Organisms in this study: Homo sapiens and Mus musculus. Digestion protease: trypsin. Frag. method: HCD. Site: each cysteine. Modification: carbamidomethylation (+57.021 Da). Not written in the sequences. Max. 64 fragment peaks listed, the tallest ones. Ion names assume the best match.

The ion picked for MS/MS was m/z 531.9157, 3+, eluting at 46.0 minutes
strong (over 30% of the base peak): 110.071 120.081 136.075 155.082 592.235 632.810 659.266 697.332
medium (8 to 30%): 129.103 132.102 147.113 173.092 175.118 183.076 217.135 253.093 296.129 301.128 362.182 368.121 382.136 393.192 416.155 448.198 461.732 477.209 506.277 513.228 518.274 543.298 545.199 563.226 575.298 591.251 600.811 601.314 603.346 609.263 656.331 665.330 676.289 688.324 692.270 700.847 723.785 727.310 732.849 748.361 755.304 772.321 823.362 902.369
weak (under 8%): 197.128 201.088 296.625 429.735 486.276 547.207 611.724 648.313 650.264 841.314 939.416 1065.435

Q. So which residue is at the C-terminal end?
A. R (arginine).

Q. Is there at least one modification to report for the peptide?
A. Yes (oxidation on M11).

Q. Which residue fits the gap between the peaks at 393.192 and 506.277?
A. The gap amounts to 113.085; the matching residue is leucine or isoleucine (L/I) at residue mass 113.084.

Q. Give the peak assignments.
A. y1 (175.118), y3 (393.192), y4 (506.277), y7++ (461.732), y8++ (518.274), y9++ (575.298), y10++ (632.810), y11++ (697.332), y12++ (732.849), b2 (201.088), y7-CH4SO++ (429.735), y8-CH4SO++ (486.276), y9-CH4SO++ (543.298), y10-CH4SO++ (600.811), y11-CH4SO++ (665.330), y11-H2O++ (688.324), y12-CH4SO++ (700.847), b2-H2O (183.076), b8-H2O (939.416), a2 (173.092), y10-CH4SO++ isotope (601.314)

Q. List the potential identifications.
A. EAEDNIREMLM(ox)AR
ID confidence: firm

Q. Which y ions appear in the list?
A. y1, y3, y4, y7, y8, y9, y10, y11 and y12.

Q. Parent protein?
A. Prefoldin subunit 1 (PFDN1, O60925, Homo sapiens), residues 107 to 119; number of other genes with the same peptide: 1.